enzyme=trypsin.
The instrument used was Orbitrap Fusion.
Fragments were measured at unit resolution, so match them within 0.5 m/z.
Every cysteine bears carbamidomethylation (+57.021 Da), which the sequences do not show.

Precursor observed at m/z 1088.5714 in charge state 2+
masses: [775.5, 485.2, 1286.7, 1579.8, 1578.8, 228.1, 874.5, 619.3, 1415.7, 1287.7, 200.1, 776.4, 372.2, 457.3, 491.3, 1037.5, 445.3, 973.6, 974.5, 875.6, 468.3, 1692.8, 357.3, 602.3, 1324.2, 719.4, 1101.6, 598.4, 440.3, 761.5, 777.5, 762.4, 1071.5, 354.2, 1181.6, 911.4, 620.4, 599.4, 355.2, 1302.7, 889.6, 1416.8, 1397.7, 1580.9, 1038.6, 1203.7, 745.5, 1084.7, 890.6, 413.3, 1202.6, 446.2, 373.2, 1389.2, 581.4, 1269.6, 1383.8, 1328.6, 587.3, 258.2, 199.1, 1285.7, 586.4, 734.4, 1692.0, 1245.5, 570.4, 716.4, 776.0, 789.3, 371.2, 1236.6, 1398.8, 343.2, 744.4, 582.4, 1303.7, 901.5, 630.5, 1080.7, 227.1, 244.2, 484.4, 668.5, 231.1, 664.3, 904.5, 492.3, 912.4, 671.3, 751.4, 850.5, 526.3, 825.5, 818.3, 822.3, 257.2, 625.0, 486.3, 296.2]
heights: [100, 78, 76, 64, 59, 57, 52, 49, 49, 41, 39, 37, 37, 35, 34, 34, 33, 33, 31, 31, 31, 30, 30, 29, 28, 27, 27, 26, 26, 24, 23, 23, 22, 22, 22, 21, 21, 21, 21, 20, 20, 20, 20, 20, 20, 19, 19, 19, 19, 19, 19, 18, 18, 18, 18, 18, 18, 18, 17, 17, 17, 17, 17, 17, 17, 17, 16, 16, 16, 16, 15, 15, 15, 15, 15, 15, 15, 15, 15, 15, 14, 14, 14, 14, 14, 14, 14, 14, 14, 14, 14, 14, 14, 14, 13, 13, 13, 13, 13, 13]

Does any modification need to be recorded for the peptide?
None.

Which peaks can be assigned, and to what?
[(491.3, "y5"), (619.3, "y6"), (775.5, "y8"), (874.5, "y9"), (973.6, "y10"), (1101.6, "y11"), (1286.7, "y13"), (1415.7, "y14"), (1578.8, "y15"), (1692.0, "y16"), (228.1, "b2"), (372.2, "b4"), (485.2, "b5"), (598.4, "b6"), (761.5, "b7"), (1203.7, "b11"), (1302.7, "b12"), (602.3, "y6-NH3"), (1269.6, "y13-NH3"), (1397.7, "y14-H2O"), (354.2, "b4-H2O"), (468.3, "b5-NH3"), (581.4, "b6-NH3"), (744.4, "b7-NH3"), (1285.7, "b12-NH3"), (1383.8, "b13-H2O"), (200.1, "a2"), (457.3, "a5"), (570.4, "a6"), (486.3, "b5 13C"), (492.3, "y5 13C"), (620.4, "y6 13C"), (875.6, "y9 13C"), (1287.7, "y13 13C"), (1303.7, "b12 13C"), (1398.8, "y14-H2O 13C"), (1416.8, "y14 13C"), (1579.8, "y15 13C")]

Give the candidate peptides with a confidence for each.
NLSGLIYEGQQVVGVQGTDAK
Confidence: firm

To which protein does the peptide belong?
Geranylgeranyl reductase (Nmar_1514, A9A4V6), residues 130 to 150.

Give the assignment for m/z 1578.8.
The ion observed at m/z 1578.8 is y15. It represents the last 15 residues (YEGQQVVGVQGTDAK), charge 1+.